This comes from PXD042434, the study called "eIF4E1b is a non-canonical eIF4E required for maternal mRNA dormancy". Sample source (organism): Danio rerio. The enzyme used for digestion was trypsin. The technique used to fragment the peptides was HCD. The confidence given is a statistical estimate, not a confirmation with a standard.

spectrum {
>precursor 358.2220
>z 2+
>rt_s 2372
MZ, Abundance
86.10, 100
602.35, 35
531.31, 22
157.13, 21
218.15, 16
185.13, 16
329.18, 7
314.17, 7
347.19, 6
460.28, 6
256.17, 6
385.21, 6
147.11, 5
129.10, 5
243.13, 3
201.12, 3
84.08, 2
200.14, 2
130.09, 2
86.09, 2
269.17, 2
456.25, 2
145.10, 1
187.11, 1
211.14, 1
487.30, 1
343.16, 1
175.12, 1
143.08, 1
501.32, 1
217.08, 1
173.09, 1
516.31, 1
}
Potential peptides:
1. ALLAEAK | 50%
Measured neutral mass: 714.429 Da
Peak assignments: immonium K-NH3 = 84.08, immonium L/I = 86.10, y1-H2O = 129.10, y1-NH3 = 130.09, y1 = 147.11, a2 = 157.13, b2 = 185.13, y2-H2O = 200.14, y2-NH3 = 201.12, y2 = 218.15, internal-LAE = 314.17, y3-H2O = 329.18, y3 = 347.19, internal-LAEA = 385.21, y5 = 531.31